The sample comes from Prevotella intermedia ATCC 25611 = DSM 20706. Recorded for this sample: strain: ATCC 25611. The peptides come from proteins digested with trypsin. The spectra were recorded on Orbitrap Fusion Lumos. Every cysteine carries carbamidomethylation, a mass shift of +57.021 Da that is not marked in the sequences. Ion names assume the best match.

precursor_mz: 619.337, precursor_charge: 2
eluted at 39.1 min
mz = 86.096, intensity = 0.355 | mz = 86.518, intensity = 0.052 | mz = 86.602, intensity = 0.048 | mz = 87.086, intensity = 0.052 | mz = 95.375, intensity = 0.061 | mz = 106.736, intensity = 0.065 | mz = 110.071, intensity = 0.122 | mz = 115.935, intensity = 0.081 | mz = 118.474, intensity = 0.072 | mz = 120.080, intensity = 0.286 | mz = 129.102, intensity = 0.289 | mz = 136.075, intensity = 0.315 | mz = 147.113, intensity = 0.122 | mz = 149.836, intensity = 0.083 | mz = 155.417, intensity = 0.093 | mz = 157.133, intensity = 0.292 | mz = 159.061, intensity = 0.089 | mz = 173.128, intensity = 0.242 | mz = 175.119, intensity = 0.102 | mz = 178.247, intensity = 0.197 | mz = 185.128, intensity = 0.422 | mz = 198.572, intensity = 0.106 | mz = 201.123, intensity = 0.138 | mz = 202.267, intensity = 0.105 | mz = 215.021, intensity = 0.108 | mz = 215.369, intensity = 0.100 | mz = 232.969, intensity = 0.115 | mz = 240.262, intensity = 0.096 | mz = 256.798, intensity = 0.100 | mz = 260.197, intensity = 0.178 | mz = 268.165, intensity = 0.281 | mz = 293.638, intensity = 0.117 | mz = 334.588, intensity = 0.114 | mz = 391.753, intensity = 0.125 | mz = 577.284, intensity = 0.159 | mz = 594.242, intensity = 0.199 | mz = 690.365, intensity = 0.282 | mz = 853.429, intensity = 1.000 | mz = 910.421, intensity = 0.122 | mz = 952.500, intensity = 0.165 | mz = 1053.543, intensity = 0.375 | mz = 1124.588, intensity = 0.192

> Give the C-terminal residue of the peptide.
Lysine, written K.

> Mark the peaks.
147.11 = y1+, 260.20 = y2+, 577.28 = y5+, 690.37 = y6+, 853.43 = y7+, 952.50 = y8+, 1053.54 = y9+, 1124.59 = y10+, 185.13 = b2+, 129.10 = y1-H2O+, 268.17 = b3-H2O+, 157.13 = a2+, 173.13 = int(TV-CO), 201.12 = int(TV), 86.10 = Imm-L/I, 136.08 = Imm-Y

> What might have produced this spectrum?
1) LATVYIDSDLK (prob. 99%)

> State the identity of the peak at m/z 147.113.
The signal at m/z 147.113 is annotated y1+: the last residue (K), charge 1+.

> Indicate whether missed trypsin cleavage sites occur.
None.

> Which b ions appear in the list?
b2.

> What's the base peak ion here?
The identity of the m/z 853.429 peak is y7+: the last 7 residues (YIDSDLK), charge 1+.